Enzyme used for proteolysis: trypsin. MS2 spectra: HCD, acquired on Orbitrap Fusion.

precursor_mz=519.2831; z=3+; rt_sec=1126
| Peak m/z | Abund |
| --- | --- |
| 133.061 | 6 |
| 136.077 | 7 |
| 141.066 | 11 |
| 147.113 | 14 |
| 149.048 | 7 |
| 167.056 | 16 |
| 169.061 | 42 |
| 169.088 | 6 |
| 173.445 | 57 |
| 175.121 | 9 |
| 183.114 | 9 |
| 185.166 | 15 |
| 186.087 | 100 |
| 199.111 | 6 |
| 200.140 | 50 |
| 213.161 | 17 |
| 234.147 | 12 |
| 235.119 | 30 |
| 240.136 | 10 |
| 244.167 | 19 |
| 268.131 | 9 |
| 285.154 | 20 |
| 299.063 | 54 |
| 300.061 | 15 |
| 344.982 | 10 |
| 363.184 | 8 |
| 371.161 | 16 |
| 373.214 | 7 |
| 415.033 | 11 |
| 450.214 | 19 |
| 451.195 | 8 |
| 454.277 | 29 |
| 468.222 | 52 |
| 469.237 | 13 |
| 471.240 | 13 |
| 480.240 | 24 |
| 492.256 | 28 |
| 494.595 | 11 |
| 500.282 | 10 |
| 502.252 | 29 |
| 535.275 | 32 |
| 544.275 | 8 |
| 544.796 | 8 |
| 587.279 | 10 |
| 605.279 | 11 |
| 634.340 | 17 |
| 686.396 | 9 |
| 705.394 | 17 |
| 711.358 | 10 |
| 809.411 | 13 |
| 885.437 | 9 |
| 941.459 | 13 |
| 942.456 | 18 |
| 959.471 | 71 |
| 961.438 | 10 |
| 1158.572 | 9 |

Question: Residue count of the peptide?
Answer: Number of residues: 15.

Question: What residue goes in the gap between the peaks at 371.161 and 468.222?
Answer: Gap of 97.061 observed, consistent with residue mass 97.053 for proline (P).

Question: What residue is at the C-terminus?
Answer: It is asparagine (N).

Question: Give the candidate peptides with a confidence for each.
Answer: GQVLAKPGSIHPHTN
Confidence: 99%

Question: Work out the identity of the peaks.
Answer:
| m/z | ion |
|---|---|
| 133.061 | y1 |
| 169.061 | b2-NH3 |
| 185.166 | internal VL-CO |
| 186.087 | b2 |
| 200.140 | internal AK |
| 213.161 | internal VL |
| 235.119 | internal HP |
| 268.131 | b3-NH3 |
| 285.154 | b3 |
| 371.161 | y3 |
| 450.214 | y4-H2O |
| 451.195 | y4-NH3 |
| 468.222 | y4 |
| 471.240 | y9-H2O²⁺ |
| 480.240 | y9²⁺ |
| 492.256 | internal PGSIH |
| 535.275 | y10-H2O²⁺ |
| 544.275 | y10²⁺ |
| 587.279 | y5-H2O |
| 605.279 | y5 |
| 941.459 | y9-H2O |
| 942.456 | y9-NH3 |
| 959.471 | y9 |

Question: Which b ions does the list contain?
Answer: b2 and b3.

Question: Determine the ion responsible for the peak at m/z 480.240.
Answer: m/z 480.240 is labelled y9²⁺, which refers to the last 9 residues (PGSIHPHTN), charge 2+.

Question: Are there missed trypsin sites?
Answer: Count: 0.